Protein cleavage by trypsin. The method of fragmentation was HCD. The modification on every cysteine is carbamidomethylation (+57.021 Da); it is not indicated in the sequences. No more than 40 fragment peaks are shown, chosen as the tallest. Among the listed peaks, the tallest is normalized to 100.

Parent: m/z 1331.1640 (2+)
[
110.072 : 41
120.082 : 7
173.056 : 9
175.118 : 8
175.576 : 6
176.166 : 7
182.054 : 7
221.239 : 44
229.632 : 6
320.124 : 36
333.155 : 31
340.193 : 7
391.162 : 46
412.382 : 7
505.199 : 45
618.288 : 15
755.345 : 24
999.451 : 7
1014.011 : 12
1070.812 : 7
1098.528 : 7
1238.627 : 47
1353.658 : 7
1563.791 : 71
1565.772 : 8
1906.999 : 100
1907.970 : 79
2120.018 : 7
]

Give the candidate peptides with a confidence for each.
[Carbamyl]-EFANIHPFVPLDQAQGYQQLFR
Estimated confidence: secure, 99%

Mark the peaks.
110.072: H immonium
120.082: F immonium
173.056: b1
175.118: y1
320.124: b2
333.155: internal FAN
391.162: b3
505.199: b4
618.288: b5
755.345: b6
999.451: b8
1014.011: y17-NH3++
1098.528: b9
1238.627: y10
1353.658: y11
1563.791: y13
1906.999: y16

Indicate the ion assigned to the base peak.
m/z: 1906.999 | Ion: y16 | Description: the last 16 residues (PFVPLDQAQGYQQLFR), charge 1+

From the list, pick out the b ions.
b1, b2, b3, b4, b5, b6, b8 and b9.